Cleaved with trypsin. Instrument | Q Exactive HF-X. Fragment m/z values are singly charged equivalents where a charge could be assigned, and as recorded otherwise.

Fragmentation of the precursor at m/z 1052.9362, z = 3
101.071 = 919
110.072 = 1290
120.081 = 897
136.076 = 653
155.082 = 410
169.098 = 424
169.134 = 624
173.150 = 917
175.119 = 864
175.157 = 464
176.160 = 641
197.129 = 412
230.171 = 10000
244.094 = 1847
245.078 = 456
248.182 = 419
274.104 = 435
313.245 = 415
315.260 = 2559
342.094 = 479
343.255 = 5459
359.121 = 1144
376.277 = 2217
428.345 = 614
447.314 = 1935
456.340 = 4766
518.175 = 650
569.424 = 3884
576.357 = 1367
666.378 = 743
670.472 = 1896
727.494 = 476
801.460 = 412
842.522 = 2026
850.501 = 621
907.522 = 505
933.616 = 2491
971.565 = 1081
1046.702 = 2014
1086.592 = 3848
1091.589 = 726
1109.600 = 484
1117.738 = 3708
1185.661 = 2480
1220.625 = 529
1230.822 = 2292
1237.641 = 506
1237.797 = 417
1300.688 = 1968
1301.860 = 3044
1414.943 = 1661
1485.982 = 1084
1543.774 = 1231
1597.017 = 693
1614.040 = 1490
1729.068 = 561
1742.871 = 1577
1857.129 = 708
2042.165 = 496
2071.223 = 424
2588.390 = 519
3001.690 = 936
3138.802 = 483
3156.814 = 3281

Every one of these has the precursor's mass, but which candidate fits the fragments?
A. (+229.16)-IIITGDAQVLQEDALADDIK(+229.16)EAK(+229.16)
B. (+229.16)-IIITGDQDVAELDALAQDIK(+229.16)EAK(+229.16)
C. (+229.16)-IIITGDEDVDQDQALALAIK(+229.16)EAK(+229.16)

Option C. Matched b and y ions per candidate: 12 for A, 12 for B and 27 for C.

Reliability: 0.99
Fragment annotation:
| m/z | ion |
|---|---|
| 376.277 | y(1) |
| 447.314 | y(2) |
| 576.357 | y(3) |
| 933.616 | y(4) |
| 1046.702 | y(5) |
| 1117.738 | y(6) |
| 1230.822 | y(7) |
| 1301.860 | y(8) |
| 1414.943 | y(9) |
| 1485.982 | y(10) |
| 1614.040 | y(11) |
| 1729.068 | y(12) |
| 1857.129 | y(13) |
| 2071.223 | y(15) |
| 2588.390 | y(20) |
| 343.255 | b(1) |
| 456.340 | b(2) |
| 569.424 | b(3) |
| 670.472 | b(4) |
| 727.494 | b(5) |
| 842.522 | b(6) |
| 971.565 | b(7) |
| 1086.592 | b(8) |
| 1185.661 | b(9) |
| 1300.688 | b(10) |
| 1543.774 | b(12) |
| 1742.871 | b(14) |
| 1597.017 | y(11)-NH3 |
| 315.260 | a(1) |
| 428.345 | a(2) |
| 3156.814 | precursor |
| 244.094 | int(DQ) |
| 245.078 | int(DE) |
| 274.104 | int(TGD) |
| 359.121 | int(DQD) |
| 101.071 | imm(Q) |
| 230.171 | whole tag |